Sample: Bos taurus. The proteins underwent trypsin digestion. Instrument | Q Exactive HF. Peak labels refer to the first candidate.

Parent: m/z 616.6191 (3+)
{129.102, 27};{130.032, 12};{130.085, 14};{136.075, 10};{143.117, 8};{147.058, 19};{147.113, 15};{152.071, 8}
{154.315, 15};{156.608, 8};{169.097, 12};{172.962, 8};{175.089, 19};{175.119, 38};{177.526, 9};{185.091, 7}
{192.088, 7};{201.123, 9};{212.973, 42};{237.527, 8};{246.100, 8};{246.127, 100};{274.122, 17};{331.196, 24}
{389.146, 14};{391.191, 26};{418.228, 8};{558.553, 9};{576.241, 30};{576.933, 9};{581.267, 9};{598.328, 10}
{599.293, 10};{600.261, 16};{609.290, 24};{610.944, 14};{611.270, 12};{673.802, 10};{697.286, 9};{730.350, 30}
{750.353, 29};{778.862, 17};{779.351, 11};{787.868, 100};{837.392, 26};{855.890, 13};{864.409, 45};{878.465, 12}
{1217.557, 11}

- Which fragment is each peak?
  y1 = 147.113, y3 = 331.196, y4 = 418.228, y8 = 750.353, y9 = 878.465, y12 = 1217.557, y12^2 = 609.290, y13^2 = 673.802, y14^2 = 730.350, y15^2 = 787.868, y16^2 = 837.392, b2 = 274.122, b3 = 389.146, y1-H2O = 129.102, y1-NH3 = 130.085, y15-H2O^2 = 778.862, y15-NH3^2 = 779.351, a1 = 147.058, a2 = 246.127, precursor-NH3^3 = 610.944, internal-SP = 185.091

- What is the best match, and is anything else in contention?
  C[+71.0371]VDLEHSDKGSTSSPSK (prob. 0.99)

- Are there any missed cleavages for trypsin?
  Total missed: 1 (after K9).

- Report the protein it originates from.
  Complement component C9 (C9, Q3MHN2), residues 252 to 268.

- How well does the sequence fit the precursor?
  Error in ppm: -0.7 (calculated m/z 616.6195).